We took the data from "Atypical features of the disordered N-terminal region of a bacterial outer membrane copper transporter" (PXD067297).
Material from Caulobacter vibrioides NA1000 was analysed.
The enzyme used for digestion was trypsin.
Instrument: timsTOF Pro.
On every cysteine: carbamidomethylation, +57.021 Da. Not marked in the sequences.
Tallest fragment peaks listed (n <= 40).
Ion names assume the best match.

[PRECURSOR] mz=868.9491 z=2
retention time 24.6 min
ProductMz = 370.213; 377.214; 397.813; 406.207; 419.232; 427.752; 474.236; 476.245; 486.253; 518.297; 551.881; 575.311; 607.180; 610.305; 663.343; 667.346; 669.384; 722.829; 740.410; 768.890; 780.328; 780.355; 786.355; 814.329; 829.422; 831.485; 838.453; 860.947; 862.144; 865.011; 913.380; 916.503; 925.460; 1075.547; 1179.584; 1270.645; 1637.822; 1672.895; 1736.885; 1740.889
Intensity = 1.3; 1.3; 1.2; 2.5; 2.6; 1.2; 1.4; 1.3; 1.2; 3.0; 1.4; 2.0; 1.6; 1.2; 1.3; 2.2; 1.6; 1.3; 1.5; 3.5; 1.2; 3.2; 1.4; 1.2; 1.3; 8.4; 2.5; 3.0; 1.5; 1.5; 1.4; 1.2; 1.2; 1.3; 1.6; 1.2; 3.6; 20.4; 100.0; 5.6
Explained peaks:
* 1075.547 = y10
* 610.305 = y12++ +GS
* 768.890 = y15++ +GFL
* 1637.822 = y16 +T
* 518.297 = b5
* 1736.885 = parent
Ranked matches:
  VTGFLGSGSKPM[+15.9949]PVSEK (confidence 90%)
Mods: oxidation on M12 | Monoisotopic mass: 1735.8815 Da | Share of listed intensity explained: 57% | Bond coverage: 4 of 16 | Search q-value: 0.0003 | Protein: Transcription termination/antitermination protein NusG (nusG, A0A0H3CCY8) | Observed mass: 1735.884 Da